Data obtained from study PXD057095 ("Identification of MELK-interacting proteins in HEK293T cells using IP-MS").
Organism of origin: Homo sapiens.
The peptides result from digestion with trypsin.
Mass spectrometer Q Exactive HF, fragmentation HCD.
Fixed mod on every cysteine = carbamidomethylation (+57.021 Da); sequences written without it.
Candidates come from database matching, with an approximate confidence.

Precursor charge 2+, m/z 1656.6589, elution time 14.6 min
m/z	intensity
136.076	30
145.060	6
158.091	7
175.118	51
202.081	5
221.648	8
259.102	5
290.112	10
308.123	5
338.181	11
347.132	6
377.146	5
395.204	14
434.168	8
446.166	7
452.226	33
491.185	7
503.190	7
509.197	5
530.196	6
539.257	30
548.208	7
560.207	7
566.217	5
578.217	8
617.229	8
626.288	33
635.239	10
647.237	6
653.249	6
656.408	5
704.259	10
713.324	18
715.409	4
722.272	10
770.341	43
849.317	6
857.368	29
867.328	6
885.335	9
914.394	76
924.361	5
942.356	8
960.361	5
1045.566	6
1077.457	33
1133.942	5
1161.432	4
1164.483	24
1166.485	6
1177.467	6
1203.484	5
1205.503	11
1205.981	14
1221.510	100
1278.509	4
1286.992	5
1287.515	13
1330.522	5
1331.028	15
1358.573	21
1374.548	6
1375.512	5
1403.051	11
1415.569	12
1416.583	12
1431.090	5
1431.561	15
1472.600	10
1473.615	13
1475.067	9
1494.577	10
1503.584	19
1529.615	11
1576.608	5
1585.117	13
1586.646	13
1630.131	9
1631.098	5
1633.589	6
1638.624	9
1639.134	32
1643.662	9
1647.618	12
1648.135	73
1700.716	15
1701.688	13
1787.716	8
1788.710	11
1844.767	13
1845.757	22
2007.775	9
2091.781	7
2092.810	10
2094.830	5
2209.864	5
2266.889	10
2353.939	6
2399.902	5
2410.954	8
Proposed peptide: GSYGSGGSSYGSGGGSYGSGGGGGGHGSYGSGSSSGGYR, high
Modifications: none
Formula: C133H186N44O57
Precursor mass error: +0.7 ppm
Explained intensity: 71%
Bond coverage: 32 of 38
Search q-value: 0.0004
Species: Homo sapiens
Peak identities: y13 1221.510 | y10 914.394 | precursor-NH3++ 1648.135 | y1 175.118 | y8 770.341 | y11 1077.457 | y4 452.226 | y6 626.288 | Imm-Y 136.076 | y5 539.257 | y9 857.368 | y12 1164.483 | y22 isotope 1845.757 | y14 1358.573 | y7 713.324 | y20 1700.716 | y3 395.204 | y22 1844.767 | y18 1586.646 | y16 isotope 1473.615 | y15 isotope 1416.583 | y15 1415.569 | y17 1529.615 | y29++ 1205.503 | y2 338.181 | y21 isotope 1788.710 | b8-H2O 635.239 | y16 1472.600 | b3-H2O 290.112 | b9-H2O 722.272 | y36-NH3++ 1494.577 | y19 1643.662 | b10-H2O 885.335 | y21 1787.716 | b5-H2O 434.168 | b11-H2O 942.356 | b6-H2O 491.185 | b7-H2O 548.208 | b26 2091.781 | y1-NH3 158.091 | b8 653.249 | b2 145.060 | b4-H2O 347.132 | b3 308.123 | internal-GSGG 259.102 | y34++ 1431.090 | b6 509.197 | y24 2094.830 | y13-H2O 1203.484 | b7 566.217 | b11 960.361 | y31++ 1330.522 | internal-GSG 202.081 | b14 1161.432 | y30-NH3++ 1278.509